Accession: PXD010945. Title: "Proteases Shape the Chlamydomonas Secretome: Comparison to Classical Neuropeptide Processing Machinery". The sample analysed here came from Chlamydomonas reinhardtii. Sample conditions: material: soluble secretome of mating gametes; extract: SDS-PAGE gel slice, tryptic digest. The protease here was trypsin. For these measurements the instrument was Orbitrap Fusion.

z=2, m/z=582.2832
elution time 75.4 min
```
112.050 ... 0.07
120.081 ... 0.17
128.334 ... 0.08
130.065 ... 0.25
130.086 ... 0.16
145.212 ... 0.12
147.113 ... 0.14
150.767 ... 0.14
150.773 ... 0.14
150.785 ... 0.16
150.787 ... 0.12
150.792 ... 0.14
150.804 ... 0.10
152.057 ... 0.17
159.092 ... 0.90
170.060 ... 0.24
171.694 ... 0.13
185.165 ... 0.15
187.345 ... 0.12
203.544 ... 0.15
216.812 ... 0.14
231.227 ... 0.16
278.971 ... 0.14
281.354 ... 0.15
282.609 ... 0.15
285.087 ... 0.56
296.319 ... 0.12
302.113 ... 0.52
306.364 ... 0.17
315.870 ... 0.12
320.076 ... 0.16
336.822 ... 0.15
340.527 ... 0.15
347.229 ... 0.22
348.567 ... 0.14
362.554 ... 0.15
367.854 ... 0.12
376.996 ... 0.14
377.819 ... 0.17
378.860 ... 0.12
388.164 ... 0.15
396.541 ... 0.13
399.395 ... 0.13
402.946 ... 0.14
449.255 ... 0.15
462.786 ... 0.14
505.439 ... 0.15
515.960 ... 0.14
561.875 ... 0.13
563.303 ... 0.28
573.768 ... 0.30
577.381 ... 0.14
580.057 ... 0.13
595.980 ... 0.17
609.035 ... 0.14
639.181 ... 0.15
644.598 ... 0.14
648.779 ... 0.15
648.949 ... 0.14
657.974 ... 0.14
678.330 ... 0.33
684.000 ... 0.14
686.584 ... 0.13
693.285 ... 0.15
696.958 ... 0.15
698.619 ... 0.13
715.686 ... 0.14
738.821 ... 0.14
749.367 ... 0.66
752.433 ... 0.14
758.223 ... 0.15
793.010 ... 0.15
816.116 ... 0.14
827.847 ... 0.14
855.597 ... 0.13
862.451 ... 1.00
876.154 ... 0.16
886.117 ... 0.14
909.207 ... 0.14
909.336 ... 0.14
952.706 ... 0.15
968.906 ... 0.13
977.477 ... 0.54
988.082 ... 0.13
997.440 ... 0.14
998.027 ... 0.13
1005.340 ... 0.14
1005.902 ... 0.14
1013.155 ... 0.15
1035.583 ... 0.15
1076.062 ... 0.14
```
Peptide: WDLADSESLK
Probability: 99%
Mods: none
Formula: C51H78N12O19
Precursor mass error: +1.1 ppm
Matched intensity: 30%
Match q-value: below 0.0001
Neutral mass: 1162.552 Da
Residues the ladder does not order: S6-E7, S8-L9
Assignments: 862.451 y8, 159.092 immonium W, 749.367 y7, 977.477 y9, 302.113 b2, 678.330 y6, 573.768 prec-NH3(2+), 563.303 y5, 347.229 y3, 130.086 y1-NH3, 147.113 y1